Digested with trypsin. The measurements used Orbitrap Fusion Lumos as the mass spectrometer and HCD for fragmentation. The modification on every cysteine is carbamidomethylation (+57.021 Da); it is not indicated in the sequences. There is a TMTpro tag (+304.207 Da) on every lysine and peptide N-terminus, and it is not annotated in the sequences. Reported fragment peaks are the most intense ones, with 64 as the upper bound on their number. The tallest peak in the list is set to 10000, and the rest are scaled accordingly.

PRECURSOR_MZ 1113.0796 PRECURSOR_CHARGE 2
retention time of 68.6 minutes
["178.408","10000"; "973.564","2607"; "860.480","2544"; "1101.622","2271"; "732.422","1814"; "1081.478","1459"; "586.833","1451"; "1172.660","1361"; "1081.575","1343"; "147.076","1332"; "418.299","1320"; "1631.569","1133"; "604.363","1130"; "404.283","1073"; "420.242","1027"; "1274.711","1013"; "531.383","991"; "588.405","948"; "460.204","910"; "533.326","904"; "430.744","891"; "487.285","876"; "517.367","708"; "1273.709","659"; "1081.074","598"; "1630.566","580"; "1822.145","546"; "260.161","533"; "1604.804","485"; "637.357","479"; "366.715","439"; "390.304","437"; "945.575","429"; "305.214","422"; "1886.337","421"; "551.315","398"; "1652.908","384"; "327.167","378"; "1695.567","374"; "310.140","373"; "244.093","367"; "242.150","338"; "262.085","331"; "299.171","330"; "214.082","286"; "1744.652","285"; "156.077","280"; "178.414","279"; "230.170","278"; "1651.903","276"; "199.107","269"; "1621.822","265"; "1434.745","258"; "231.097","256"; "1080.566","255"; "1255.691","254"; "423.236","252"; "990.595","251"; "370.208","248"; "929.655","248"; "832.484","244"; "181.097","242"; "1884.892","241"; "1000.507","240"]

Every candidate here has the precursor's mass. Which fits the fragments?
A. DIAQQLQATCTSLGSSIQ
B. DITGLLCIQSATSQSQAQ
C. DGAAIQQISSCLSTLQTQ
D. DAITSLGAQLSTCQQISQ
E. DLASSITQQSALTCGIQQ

A - DIAQQLQATCTSLGSSIQ. Matched b and y ions per candidate: 12 for A, 3 for B, 5 for C, 4 for D and 4 for E.

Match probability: 99%
Peak assignments: 147.076: y1 | 242.150: y2-18 | 260.161: y2 | 305.214: intact tag | 370.208: int. QQL | 420.242: b1 | 533.326: b2 | 604.363: b3 | 732.422: b4 | 832.484: a5 | 860.480: b5 | 945.575: a6 | 973.564: b6 | 1101.622: b7 | 1172.660: b8 | 1255.691: b9-18 | 1273.709: b9 | 1274.711: b9 13C | 1604.804: b12-17 | 1621.822: b12